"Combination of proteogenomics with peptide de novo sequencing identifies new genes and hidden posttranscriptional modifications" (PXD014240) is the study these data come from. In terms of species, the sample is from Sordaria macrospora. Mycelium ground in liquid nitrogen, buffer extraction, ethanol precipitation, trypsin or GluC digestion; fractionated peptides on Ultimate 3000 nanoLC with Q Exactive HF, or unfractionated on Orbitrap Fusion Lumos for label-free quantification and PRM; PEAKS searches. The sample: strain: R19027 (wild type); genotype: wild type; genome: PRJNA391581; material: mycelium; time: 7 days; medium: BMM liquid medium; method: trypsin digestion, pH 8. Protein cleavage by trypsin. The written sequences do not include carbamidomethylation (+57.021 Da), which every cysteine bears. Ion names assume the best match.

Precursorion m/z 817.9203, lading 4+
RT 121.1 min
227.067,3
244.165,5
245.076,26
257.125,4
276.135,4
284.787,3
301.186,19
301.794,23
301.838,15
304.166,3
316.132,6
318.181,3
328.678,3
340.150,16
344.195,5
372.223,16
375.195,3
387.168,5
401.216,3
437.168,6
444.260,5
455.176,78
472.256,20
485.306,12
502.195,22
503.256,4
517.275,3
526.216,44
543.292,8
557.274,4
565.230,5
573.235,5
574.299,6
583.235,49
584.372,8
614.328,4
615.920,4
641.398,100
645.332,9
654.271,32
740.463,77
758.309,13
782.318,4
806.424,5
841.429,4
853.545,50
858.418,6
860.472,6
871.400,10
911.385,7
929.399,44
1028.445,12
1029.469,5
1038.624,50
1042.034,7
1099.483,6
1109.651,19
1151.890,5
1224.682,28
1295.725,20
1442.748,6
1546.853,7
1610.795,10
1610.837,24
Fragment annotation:
y2	244.17
y3	301.19
y4	372.22
y5	485.31
y6	584.37
y7	641.40
y8	740.46
y9	853.55
y11	1038.62
y12	1109.65
y13	1224.68
y14	1295.73
y15	1442.75
y17	1610.84
y17-CH4SO	1546.85
b3-NH3	340.15
b4-NH3	455.18
b5-NH3	526.22
b6-NH3	583.24
b7-NH3	654.27
b8-NH3	782.32
b9-NH3	929.40
int. ED-H2O	227.07
int. ED	245.08
int. GAQ	257.13
int. QF	276.14
int. VFG	304.17
int. PAM(+15.99)	316.13
int. FVA	318.18
int. PVF	344.20
int. APAM(+15.99)	387.17
int. PVFG	401.22
int. PVFGA	472.26
int. PAM(+15.99)AD	502.20
int. PAM(+15.99)ADA	573.24
Plausible peptides:
1. QVEDAGAQFVAAPVFGAPAM(+15.99)ADAGQLVGVLAGPK [0.90]
Formula: C146H230N38O45S
Precursor error: -2.4 ppm
Share of listed intensity explained: 80%
Cleavages seen: 14 of 33
Protein match: Uncharacterized protein (SMACR_00871, A0A8S9A7H8)
Location: 113-146
Order not fixed by the main ion series: Q1-A17, P18-A19, G24-Q25, P33-K34